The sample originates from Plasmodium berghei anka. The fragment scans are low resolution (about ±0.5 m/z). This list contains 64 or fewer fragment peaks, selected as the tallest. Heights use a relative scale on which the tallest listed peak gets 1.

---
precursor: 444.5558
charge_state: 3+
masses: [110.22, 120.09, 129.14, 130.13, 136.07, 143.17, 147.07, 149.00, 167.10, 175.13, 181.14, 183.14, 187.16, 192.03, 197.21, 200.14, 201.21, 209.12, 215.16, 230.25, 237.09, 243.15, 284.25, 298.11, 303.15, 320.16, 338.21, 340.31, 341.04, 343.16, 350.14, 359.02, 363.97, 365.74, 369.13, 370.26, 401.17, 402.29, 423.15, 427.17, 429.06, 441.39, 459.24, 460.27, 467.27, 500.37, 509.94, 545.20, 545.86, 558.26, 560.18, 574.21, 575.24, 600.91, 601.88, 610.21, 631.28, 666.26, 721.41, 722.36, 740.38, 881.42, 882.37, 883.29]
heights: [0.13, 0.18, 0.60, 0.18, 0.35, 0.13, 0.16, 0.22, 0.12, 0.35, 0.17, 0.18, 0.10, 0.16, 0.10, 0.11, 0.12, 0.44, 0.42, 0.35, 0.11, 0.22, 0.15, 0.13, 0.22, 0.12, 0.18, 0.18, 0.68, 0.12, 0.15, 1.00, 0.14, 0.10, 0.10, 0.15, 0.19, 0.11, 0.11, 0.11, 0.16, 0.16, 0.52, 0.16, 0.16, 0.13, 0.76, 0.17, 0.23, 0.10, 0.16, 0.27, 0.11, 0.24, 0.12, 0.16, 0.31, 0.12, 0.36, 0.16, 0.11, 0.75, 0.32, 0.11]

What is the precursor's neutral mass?
1330.646 Da, from (m/z − 1.00728) × 3.

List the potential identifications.
#1 LEAHC[Carbamidomethyl]FDGVKR (secure)

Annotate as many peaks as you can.
509.94 y8++, 881.42 y7, 459.24 y4, 215.16 a2, 721.41 y6, 230.25 y4++, 175.13 y1, 882.37 y7 isotope, 243.15 b2, 303.15 y2, 120.09 Imm-F, 545.20 y9++, 441.39 y7++, 460.27 y4 isotope, 722.36 y6 isotope, 402.29 y3